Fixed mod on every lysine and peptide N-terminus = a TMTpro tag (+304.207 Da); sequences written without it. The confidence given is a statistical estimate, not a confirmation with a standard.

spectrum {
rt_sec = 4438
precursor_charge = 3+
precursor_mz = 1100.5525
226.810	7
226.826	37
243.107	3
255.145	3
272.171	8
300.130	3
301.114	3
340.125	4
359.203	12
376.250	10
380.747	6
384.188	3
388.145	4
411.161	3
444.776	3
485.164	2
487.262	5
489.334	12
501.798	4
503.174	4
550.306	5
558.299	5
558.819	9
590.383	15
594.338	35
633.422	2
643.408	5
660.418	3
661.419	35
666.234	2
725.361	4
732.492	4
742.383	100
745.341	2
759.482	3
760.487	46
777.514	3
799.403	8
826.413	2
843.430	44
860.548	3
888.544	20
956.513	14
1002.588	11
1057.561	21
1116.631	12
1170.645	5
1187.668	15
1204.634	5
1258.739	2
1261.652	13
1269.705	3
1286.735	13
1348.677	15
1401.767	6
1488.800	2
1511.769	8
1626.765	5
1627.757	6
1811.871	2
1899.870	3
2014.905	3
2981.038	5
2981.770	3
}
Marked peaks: 272.171 -> y2 +PR; 359.203 -> y3 +S; 487.262 -> y4 +Q; 558.299 -> y5 +A; 742.383 -> y7 +PS; 843.430 -> y8 +T; 956.513 -> y9 +L; 1057.561 -> y10 +T; 1204.634 -> y11 +F; 1261.652 -> y12 +G; 1348.677 -> y13 +S; 1626.765 -> y15 +DY; 376.250 -> b1 +A; 489.334 -> b2 +L; 590.383 -> b3 +T; 661.419 -> b4 +A; 760.487 -> b5 +V; 888.544 -> b6 +Q; 1002.588 -> b7 +N; 1116.631 -> b8 +N; 1187.668 -> b9 +A; 1286.735 -> b10 +V; 1401.767 -> b11 +D; 1488.800 -> b12 +S; 255.145 -> y2-NH3; 725.361 -> y7-NH3; 643.408 -> b4-H2O; 1170.645 -> b9-NH3; 1269.705 -> b10-NH3; 633.422 -> a4; 732.492 -> a5; 860.548 -> a6; 1258.739 -> a10; 243.107 -> internal QN; 300.130 -> internal NNA; 301.114 -> internal GQD; 384.188 -> internal PSAQ; 388.145 -> internal DSGQ; 1627.757 -> y15 13C
Sequence: ALTAVQNNAVDSGQDYSGFTLTPSAQSPR [99%]
Mods: only the fixed ones | Formula: C135[13C]7H224N38[15N]2O50 | Precursor mass error: -1.0 ppm | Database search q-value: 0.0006 | Measured neutral mass: 3298.636 Da | Residues the ladder does not order: G13-Q14, D15-Y16, P23-S24, P28-R29

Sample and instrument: Cleavage enzyme: trypsin. Data were collected on Orbitrap Fusion Lumos.